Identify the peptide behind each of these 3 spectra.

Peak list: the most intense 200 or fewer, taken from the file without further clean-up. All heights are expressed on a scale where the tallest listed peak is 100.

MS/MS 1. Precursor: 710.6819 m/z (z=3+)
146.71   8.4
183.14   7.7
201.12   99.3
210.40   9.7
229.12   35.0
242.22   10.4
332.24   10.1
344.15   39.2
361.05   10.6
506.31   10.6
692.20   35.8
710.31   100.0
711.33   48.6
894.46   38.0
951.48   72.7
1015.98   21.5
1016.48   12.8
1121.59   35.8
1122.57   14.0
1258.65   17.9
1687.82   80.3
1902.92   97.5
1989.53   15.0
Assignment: VEDVTEQAHGAVTSNSSSLAK
P(correct): 0.90
Runners-up: n/a
Backbone bonds with an ion: 7 of 20 | Precursor neutral mass: 2129.024 Da
Identified fragments: 201.12 = a2 | 1687.82 = y17 | 951.48 = y19^2 | 344.15 = b3 | 894.46 = y9 | 1121.59 = y12 | 229.12 = b2 | 1015.98 = y20^2 | 1258.65 = y13 | 1016.48 = y20^2+i

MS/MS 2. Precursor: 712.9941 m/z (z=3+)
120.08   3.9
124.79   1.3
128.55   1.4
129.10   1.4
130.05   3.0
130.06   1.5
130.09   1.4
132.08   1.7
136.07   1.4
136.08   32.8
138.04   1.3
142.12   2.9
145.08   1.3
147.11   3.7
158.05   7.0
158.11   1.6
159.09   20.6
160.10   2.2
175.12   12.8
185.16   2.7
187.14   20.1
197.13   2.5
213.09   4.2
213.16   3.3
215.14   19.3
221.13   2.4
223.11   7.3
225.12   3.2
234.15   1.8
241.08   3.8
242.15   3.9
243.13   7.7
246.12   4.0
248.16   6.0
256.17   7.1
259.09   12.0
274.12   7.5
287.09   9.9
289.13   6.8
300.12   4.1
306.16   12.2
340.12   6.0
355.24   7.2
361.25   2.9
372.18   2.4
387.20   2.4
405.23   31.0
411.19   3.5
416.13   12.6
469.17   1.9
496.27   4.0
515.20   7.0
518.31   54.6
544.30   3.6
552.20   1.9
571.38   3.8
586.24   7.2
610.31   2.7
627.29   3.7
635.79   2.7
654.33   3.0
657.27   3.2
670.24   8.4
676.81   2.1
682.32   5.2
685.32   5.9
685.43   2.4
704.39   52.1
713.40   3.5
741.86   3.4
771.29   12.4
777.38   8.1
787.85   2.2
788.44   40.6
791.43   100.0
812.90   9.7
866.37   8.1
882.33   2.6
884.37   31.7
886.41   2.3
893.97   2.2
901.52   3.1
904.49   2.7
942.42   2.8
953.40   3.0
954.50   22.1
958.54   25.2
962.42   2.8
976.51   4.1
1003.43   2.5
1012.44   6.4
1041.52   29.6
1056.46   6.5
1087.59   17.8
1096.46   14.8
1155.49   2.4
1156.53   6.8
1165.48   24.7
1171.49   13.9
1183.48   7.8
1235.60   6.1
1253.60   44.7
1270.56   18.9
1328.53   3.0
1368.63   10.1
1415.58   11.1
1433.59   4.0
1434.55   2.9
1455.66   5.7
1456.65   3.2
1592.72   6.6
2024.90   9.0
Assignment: LTNSEHSDPDSYSWLVMR
P(correct): 0.99
Runners-up: n/a
Backbone bonds with an ion: 14 of 17 | Precursor neutral mass: 2135.960 Da
Identified fragments: 791.43 = y6 | 518.31 = y4 | 704.39 = y5 | 1253.60 = y10 | 136.08 = imm(Y) | 884.37 = b8 | 405.23 = y3 | 1041.52 = y8 | 1165.48 = b11-18 | 954.50 = y7 | 159.09 = imm(W) | 187.14 = a2 | 215.14 = b2 | 1096.46 = b10 | 175.12 = y1 | 306.16 = y2 | 1415.58 = b13-18 | 1368.63 = y11 | 866.37 = b8-18 | 1183.48 = b11 | 274.12 = internal-SW | 289.13 = y2-17 | 1592.72 = y13 | 1012.44 = y17^2 | 1235.60 = y10-18 | 340.12 = internal-HSD | 1455.66 = y12 | 682.32 = b6 | 213.09 = internal-DP | 300.12 = internal-SDP | 246.12 = internal-SW-28 | 1433.59 = b13 | 213.16 = internal-LV | 1456.65 = y12+i | 1328.53 = b12-18 | 953.40 = y16-17^2 | 185.16 = internal-LV-28 | 1003.43 = y17-18^2 | 197.13 = b2-18 | 1155.49 = a11 | 387.20 = internal-SWL | 160.10 = imm(W)+i | 787.85 = y13-18^2

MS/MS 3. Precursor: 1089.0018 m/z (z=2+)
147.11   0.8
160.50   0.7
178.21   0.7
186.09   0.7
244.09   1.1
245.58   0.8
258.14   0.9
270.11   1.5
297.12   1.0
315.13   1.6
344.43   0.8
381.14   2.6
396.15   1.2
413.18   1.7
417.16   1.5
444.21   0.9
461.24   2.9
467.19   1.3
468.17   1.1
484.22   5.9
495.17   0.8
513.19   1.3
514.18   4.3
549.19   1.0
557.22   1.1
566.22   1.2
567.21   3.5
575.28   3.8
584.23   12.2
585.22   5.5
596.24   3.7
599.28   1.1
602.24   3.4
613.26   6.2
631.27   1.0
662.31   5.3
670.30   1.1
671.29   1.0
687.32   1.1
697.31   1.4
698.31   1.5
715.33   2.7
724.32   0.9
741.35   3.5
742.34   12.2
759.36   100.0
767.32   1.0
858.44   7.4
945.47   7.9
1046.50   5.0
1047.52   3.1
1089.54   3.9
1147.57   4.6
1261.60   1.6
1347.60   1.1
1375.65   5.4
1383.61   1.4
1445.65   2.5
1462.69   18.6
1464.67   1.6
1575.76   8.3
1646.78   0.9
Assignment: EGTENALSNNTTSVPSNNAEK
P(correct): 0.99
Runners-up: n/a
Backbone bonds with an ion: 15 of 20 | Precursor neutral mass: 2175.989 Da
Identified fragments: 759.36 = y7 | 1462.69 = y14 | 742.34 = y7-17 | 584.23 = b6-18 | 1575.76 = y15 | 945.47 = y9 | 858.44 = y8 | 613.26 = internal-PSNNAE | 484.22 = internal-PSNNA | 585.22 = b6-17 | 1375.65 = y13 | 662.31 = y6 | 1046.50 = y10 | 1147.57 = y11 | 514.18 = b5-17 | 575.28 = y5 | 741.35 = y7-18 | 602.24 = b6 | 461.24 = y4 | 715.33 = b7 | 1445.65 = y14-17 | 413.18 = internal-PSNN | 1261.60 = y12 | 315.13 = internal-ENA | 698.31 = b7-17 | 417.16 = b4 | 270.11 = b3-18 | 697.31 = b7-18 | 513.19 = b5-18 | 244.09 = internal-EN | 297.12 = internal-ENA-18 | 258.14 = y2-18 | 444.21 = y4-17 | 1646.78 = y16 | 147.11 = y1 | 186.09 = internal-NA

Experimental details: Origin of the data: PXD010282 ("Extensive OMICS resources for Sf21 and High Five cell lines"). Species listed for the study: Spodoptera frugiperda and Trichoplusia ni. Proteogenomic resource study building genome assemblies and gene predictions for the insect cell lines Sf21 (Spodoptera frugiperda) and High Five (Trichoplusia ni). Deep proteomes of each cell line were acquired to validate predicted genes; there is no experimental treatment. The sample: strain: High Five; material: cells; extract: tryptic peptides, high pH reversed-phase prefractionated; method: MaxQuant Andromeda peak list, HCD FTMS. Proteins were subjected to digestion with trypsin. The software merged each recognised isotope cluster into one peak at charge 1.